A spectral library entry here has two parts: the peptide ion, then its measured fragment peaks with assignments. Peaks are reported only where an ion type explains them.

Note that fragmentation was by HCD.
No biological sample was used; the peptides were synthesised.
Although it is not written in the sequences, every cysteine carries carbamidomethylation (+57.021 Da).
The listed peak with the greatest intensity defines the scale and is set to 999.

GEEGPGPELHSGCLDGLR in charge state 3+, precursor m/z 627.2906
155.081 (19) int(GP)
159.076 (303) a2+
169.061 (21) b2-H2O+
175.118 (23) y1+
187.071 (521) b2+
215.139 (21) int(EL-CO)
243.134 (23) int(EL)
266.113 (36) int(EGP-H2O)
284.124 (18) int(EGP)
298.103 (47) b3-H2O+
316.114 (70) b3+
345.224 (112) y3+
355.124 (27) b4-H2O+
373.135 (51) b4+
381.178 (24) int(PGPE)
460.251 (29) y4+
494.263 (18) int(PGPEL)
507.744 (50) y9++
522.255 (101) y15+++
564.282 (91) y10++
573.336 (25) y5+
619.803 (19) y11-H2O++
621.287 (159) precursor-H2O+++
668.325 (25) y12-H2O++
677.331 (448) y12++
696.836 (18) y13-H2O++
697.338 (19) y13-H2O++ isotope
705.841 (324) y13++
745.362 (41) y14-H2O++
754.368 (999) y14++
773.873 (54) y15-H2O++
782.879 (945) y15++
790.384 (52) y7+
838.395 (274) y16-H2O++
847.401 (388) y16++
877.415 (133) y8+
1014.475 (101) y9+
1127.555 (33) y10+
Confidence: 99%

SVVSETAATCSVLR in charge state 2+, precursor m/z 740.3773
159.113 (571) a2+
169.097 (39) b2-H2O+
175.119 (121) y1+
187.108 (941) b2+
217.082 (73) int(SE)
286.176 (220) b3+
288.203 (86) y2+
298.140 (88) int(VSE-H2O)
300.120 (68) int(SET-H2O)
316.151 (42) int(VSE)
318.129 (65) int(SET)
355.198 (81) b4-H2O+
373.211 (59) b4+
387.274 (36) y3+
417.199 (38) int(VSET)
474.306 (99) y4+
480.752 (47) y9-H2O++
484.241 (61) b5-H2O+
585.293 (41) b6-H2O+
588.790 (67) y11-H2O++
634.333 (228) y5+
638.323 (106) y12-H2O++
656.329 (38) b7-H2O+
735.382 (525) y6+
806.419 (800) y7+
877.456 (645) y8+
960.498 (105) y9-H2O+
978.503 (860) y9+
1089.540 (149) y10-H2O+
1107.546 (295) y10+
1176.570 (128) y11-H2O+
1194.578 (999) y11+
1293.646 (293) y12+
Confidence: 99%

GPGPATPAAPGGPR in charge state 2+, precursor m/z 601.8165
127.086 (150) a2+
141.102 (35) int(PA-CO)
155.081 (120) b2+
169.097 (82) int(PA)
173.091 (14) int(AT)
194.092 (33) b3-H2O+
212.103 (51) b3+
226.118 (40) int(GPA)
252.134 (57) int(PGP)
255.143 (19) y2-NH3+
270.144 (61) int(PAT)
283.138 (18) int(APGG)
309.156 (37) b4+
323.171 (52) int(PGPA)
327.167 (40) int(GPAT)
352.198 (33) a5+
361.700 (39) y8++
362.185 (23) b5-H2O+
380.191 (57) b5+
403.216 (33) y9-H2O++
412.223 (16) y9++
438.737 (19) y10-H2O++
453.244 (17) a6+
463.229 (117) b6-H2O+
466.239 (69) y5-NH3+
481.238 (27) b6+
483.266 (149) y5+
487.262 (23) y11-H2O++
537.275 (19) y6-NH3+
554.304 (70) y6+
592.813 (33) precursor-H2O++
625.340 (65) y7+
705.363 (30) y8-NH3+
722.393 (999) y8+
805.435 (14) y9-H2O+
823.440 (173) y9+
876.467 (17) y10-H2O+
894.477 (88) y10+
991.529 (88) y11+
1030.531 (29) y12-H2O+
1048.552 (216) y12+
Confidence: 99%

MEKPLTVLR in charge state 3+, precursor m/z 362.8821
173.129 (68) int(TV-CO)
175.119 (180) y1+
183.149 (60) int(PL-CO)
194.139 (48) y3++
201.123 (38) int(TV)
211.144 (47) int(PL)
233.095 (110) a2+
244.663 (55) y4++
261.090 (72) b2+
271.177 (42) y2-NH3+
288.203 (519) y2+
340.726 (86) y6-H2O++
341.683 (32) b6-H2O++
349.731 (322) y6++
356.879 (67) precursor-H2O+++
357.210 (101) precursor-NH3+++
387.271 (636) y3+
404.774 (65) y7-H2O++
405.268 (53) y7-NH3++
413.779 (227) y7++
440.287 (139) int(KPLT)
469.295 (249) y8-H2O++
470.307 (53) y4-H2O+
478.300 (125) y8++
488.319 (630) y4+
599.322 (36) b5+
601.403 (107) y5+
680.445 (125) y6-H2O+
682.359 (33) b6-H2O+
698.456 (999) y6+
700.370 (49) b6+
Confidence: 99%

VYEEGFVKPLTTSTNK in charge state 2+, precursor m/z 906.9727
120.081 (164) immonium F
129.102 (639) y1-H2O+
130.086 (79) y1-NH3+
136.076 (828) immonium Y
147.113 (126) y1+
183.149 (75) int(PL-CO)
205.097 (73) int(GF)
211.144 (70) int(PL)
228.169 (87) int(VK)
235.144 (999) a2+
241.081 (95) int(EE-H2O)
244.129 (110) y2-NH3+
259.091 (111) int(EE)
261.155 (241) y2+
263.139 (527) b2+
265.118 (142) int(YE-CO)
293.113 (298) int(YE)
298.102 (92) int(EEG-H2O)
304.165 (69) int(GFV)
312.191 (136) int(PLT)
316.114 (136) int(EEG)
334.140 (193) int(EGF)
362.202 (136) y3+
392.182 (144) b3+
413.242 (80) int(PLTT)
422.154 (112) int(YEE)
440.288 (60) int(KPLT)
449.236 (170) y4+
463.182 (76) int(EEGF)
479.180 (65) int(YEEG)
550.283 (147) y5+
578.251 (69) b5+
651.331 (206) y6+
725.311 (84) b6+
764.416 (62) y7+
843.461 (147) y8-H2O+
861.467 (805) y8+
971.552 (61) y9-H2O+
972.546 (64) y9-NH3+
989.564 (249) y9+
1088.631 (142) y10+
Confidence: 99%

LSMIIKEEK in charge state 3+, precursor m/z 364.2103
129.102 (116) y1-H2O+
130.086 (37) y1-NH3+
147.113 (67) y1+
173.128 (122) a2+
191.085 (360) int(SM-CO)
199.180 (35) int(II-CO)
201.069 (13) int(SM-H2O)
201.123 (72) b2+
217.137 (153) int(MI-CO)
219.080 (336) int(SM)
227.175 (22) int(II)
242.186 (31) int(IK)
245.132 (46) int(MI)
258.145 (87) y2-H2O+
276.155 (127) y2+
314.153 (31) b3-H2O+
323.692 (34) y5++
332.163 (151) b3+
355.270 (12) int(IIK)
371.229 (26) y6-H2O++
380.234 (240) y6++
387.187 (84) y3-H2O+
405.198 (92) y3+
417.252 (19) a4+
445.248 (30) b4+
445.754 (280) y7++
480.265 (40) y8-H2O++
484.312 (35) int(IIKE)
489.270 (999) y8++
500.271 (26) int(IKEE)
515.281 (37) y4-H2O+
533.293 (247) y4+
628.366 (45) y5-H2O+
646.377 (544) y5+
741.450 (30) y6-H2O+
759.461 (523) y6+
890.503 (15) y7+
Confidence: 99%